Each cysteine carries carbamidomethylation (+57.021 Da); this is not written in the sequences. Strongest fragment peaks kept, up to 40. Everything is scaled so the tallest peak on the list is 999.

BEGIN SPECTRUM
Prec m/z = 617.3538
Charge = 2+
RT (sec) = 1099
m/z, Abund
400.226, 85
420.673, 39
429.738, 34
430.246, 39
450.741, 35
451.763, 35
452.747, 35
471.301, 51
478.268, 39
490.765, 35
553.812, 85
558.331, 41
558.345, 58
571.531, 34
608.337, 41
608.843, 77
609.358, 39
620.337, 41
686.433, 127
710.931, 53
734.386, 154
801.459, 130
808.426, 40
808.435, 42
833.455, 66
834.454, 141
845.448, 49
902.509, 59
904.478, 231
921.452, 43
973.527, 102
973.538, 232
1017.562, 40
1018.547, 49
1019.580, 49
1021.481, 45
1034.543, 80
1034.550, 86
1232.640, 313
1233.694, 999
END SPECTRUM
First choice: FLATDKSPARK [almost certain, 99%]
Mods: none; Calculated mass: 1232.6877 Da; Precursor error: +4.3 ppm; Share of listed intensity explained: 46%; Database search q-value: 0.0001; Precursor neutral mass: 1232.693 Da
Explained peaks: 451.763 (y8^2); 471.301 (y4); 478.268 (y9-H2O^2); 558.331 (y5); 608.337 (precursor-H2O^2); 608.843 (precursor-NH3^2); 686.433 (y6); 801.459 (y7); 902.509 (y8); 973.538 (y9); 1233.694 (precursor)

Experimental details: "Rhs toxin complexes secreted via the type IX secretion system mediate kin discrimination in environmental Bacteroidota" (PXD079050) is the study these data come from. Biological source: Chryseobacterium nematophagum. The sample: material: culture supernatant (secreted proteins); genotype: wild type; time: overnight culture; extract: TCA precipitation. The enzyme used for digestion was trypsin. Run on timsTOF HT.